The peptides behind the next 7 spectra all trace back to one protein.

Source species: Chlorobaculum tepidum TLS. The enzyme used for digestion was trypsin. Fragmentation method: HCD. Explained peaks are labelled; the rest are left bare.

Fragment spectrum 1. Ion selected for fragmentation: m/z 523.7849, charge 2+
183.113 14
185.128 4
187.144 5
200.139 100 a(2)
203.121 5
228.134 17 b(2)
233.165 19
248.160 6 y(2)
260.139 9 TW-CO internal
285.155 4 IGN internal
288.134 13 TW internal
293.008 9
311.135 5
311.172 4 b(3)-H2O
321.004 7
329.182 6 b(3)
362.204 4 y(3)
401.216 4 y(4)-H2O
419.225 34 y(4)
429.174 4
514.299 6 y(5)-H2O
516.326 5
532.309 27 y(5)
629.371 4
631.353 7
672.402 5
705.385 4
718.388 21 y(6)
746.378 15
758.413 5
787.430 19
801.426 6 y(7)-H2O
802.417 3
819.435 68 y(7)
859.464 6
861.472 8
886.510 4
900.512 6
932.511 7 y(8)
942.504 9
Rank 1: NITWIGNTK, 99%

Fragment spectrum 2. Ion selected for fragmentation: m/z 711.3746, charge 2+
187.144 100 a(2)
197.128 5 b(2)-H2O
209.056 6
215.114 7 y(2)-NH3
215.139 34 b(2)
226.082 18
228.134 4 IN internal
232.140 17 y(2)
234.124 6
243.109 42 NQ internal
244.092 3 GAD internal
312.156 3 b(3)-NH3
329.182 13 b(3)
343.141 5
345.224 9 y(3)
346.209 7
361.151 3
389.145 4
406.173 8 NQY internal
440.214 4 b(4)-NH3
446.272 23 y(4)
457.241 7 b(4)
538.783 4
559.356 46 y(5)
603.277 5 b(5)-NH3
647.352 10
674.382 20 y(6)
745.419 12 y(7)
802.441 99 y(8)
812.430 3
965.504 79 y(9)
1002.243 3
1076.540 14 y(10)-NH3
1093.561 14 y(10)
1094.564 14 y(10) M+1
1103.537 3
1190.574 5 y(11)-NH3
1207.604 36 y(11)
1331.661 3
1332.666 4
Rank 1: TINQYGADITIGR, 99%

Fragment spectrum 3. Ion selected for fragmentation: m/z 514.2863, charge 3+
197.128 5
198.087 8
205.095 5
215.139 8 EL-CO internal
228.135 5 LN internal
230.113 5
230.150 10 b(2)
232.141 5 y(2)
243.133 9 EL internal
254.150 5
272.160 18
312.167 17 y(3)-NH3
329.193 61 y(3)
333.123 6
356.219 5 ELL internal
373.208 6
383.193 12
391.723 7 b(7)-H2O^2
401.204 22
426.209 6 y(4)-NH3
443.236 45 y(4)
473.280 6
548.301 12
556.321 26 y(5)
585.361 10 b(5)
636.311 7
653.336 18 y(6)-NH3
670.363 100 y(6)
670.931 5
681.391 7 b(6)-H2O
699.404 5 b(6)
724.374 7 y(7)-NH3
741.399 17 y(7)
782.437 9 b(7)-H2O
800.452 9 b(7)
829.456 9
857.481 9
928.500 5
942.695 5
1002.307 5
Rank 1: TKELLNTANLNPGR, 99%

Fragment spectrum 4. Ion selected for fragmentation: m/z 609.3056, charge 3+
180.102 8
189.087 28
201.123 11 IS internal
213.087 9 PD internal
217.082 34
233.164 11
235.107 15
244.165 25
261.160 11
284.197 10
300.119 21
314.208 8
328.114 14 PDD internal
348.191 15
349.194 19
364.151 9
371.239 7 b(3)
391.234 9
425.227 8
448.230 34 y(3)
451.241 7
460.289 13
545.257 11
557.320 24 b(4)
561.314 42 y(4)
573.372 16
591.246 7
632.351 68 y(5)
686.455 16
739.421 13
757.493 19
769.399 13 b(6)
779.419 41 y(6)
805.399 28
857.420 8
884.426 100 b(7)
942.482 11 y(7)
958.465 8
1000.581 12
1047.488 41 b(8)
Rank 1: RLTWPDDYFAISWR, 99%
Looks chimeric with: AVIVGNSTGGTLALLTALR, 3+, precursor 609.70. Ions: b(3) at 284.197, y(4) at 460.289, y(5) at 573.372, y(6) at 686.455, y(7) at 757.493

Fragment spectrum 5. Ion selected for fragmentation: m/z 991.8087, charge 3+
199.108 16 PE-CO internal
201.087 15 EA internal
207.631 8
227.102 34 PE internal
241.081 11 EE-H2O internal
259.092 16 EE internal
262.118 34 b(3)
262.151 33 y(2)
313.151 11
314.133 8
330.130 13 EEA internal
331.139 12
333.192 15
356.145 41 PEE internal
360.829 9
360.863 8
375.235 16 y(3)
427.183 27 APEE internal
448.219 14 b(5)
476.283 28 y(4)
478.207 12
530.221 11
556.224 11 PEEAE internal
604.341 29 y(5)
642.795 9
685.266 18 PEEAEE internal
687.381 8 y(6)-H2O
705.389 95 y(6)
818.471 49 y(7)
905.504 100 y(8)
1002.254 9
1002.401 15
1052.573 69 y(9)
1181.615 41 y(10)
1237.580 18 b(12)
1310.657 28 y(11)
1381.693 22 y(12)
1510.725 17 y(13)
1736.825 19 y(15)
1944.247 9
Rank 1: GGFVSFLNETNAPEEAEEFSITQTISR, 99%

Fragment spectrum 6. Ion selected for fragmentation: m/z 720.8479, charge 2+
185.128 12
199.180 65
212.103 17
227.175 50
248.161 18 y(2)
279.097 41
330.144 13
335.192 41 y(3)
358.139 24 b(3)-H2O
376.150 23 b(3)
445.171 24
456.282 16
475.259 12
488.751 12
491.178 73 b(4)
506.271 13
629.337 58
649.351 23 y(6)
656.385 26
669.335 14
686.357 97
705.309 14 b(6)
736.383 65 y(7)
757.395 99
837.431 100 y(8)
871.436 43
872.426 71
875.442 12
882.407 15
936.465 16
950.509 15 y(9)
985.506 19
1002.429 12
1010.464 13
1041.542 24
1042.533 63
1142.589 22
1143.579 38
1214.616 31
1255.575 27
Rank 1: [-17.0265]-QTYDLTSSNLSTK, 99%

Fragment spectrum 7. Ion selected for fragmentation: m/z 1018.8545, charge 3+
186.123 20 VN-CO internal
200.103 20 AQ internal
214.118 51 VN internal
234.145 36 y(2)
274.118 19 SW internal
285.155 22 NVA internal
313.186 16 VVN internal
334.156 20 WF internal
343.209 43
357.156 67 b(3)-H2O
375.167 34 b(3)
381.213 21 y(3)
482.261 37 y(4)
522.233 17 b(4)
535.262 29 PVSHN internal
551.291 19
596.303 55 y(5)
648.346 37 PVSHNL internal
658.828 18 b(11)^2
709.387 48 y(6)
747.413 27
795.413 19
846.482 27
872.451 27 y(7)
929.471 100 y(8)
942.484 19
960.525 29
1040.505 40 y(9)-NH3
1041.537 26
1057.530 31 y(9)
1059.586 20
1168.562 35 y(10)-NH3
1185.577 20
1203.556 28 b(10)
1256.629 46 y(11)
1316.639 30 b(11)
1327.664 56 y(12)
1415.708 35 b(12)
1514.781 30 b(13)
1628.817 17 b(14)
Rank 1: TSWFFPVSHNLVVNVAAQQGYLNTFSK, 99%

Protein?
Outer membrane protein assembly factor BamA (CT0266, Q8KFQ6).

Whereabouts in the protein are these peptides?
TKELLNTANLNPGR (147-160), NITWIGNTK (308-316), QTYDLTSSNLSTK (556-568), TINQYGADITIGR (569-581), RLTWPDDYFAISWR (582-595), GGFVSFLNETNAPEEAEEFSITQTISR (603-629), TSWFFPVSHNLVVNVAAQQGYLNTFSK (668-694).

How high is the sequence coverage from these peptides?
Covered: 117 of 836 residues = 14%.